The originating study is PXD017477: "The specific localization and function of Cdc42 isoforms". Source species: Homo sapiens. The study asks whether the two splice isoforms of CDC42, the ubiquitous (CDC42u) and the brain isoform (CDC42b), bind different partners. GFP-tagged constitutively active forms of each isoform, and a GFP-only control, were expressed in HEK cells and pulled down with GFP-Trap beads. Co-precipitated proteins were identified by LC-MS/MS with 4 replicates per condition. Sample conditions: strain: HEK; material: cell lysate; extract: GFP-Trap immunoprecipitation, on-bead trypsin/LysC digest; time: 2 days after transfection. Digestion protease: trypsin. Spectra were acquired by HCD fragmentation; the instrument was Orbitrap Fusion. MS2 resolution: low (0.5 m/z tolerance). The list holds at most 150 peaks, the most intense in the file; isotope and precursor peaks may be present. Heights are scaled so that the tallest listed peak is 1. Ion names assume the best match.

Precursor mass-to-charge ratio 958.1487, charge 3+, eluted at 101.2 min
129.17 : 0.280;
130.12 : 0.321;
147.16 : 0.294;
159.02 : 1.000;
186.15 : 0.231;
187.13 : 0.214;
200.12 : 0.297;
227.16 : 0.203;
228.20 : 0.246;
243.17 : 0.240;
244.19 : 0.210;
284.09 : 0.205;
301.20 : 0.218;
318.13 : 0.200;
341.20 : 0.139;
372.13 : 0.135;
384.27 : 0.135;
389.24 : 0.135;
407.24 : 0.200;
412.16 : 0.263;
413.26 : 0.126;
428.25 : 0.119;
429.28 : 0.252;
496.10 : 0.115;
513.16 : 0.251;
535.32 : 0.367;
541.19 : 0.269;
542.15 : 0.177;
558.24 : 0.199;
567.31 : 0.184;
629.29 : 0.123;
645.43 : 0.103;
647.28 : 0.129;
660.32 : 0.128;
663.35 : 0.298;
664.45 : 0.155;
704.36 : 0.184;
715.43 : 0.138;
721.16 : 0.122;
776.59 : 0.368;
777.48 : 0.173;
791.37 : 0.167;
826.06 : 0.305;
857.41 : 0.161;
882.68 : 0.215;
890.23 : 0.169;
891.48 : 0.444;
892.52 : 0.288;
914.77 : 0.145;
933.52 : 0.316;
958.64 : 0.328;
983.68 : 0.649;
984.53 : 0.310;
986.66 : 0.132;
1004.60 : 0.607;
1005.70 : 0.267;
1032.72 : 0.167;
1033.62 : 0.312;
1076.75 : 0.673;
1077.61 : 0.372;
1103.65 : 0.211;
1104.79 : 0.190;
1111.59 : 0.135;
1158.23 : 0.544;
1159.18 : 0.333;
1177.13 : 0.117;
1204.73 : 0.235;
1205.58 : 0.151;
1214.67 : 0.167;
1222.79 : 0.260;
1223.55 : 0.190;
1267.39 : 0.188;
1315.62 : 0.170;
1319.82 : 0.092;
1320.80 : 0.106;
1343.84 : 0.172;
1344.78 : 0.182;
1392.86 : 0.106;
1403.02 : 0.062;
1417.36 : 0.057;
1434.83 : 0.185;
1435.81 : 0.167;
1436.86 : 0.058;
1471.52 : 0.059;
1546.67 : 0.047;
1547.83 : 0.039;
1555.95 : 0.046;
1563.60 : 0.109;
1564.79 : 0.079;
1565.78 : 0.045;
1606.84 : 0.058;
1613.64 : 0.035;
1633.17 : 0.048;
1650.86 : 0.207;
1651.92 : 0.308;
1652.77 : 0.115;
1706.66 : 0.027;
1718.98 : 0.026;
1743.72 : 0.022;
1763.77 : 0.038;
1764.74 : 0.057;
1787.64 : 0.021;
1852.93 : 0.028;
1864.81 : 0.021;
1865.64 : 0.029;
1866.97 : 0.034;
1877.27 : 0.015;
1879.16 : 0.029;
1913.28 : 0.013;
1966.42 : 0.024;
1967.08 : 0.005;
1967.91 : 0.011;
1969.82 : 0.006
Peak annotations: 147.16 = y1 +K | 407.24 = y3 +FL | 535.32 = y4 +Q | 663.35 = y5 +K | 776.59 = y6 +L | 891.48 = y7 +D | 1004.60 = y8 +L | 1103.65 = y9 +V | 1204.73 = y10 +T | 1319.82 = y11 +D | 660.32 = y11++ | 1434.83 = y12 +D | 1650.86 = y14 +SE | 826.06 = y14++ | 882.68 = y15++ +L | 983.68 = y17++ +TT | 1076.75 = y19++ +SV | 1158.23 = y20++ +Y | 1222.79 = y21++ +E | 1315.62 = y23++ +GQ | 1343.84 = y24++ +G | 301.20 = b3 +WGG | 429.28 = b4 +Q | 558.24 = b5 +E | 721.16 = b6 +Y | 129.17 = y1-H2O | 130.12 = y1-NH3 | 243.17 = y2-NH3 | 645.43 = y5-H2O | 986.66 = y8-H2O | 412.16 = b4-NH3 | 541.19 = b5-NH3 | 791.37 = b7-NH3 | 389.24 = y3-H2O or y6++ | 159.02 = imm(W) | 664.45 = y5 isotope | 892.52 = y7 isotope | 1005.70 = y8 isotope | 1435.81 = y12 isotope
Best match: WGGQEYSVTTLSEDDTVLDLKQFLK
Conf.: firm
Also possible: -
Modifications: none
Calculated monoisotopic mass: 2871.4178 Da
Mass error: +2.2 ppm
Cleavages seen: 20 of 24
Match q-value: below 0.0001
Species: Homo sapiens
Neutral mass: 2871.424 Da
Order taken from the database: S7-V8, S12-E13, F23-L24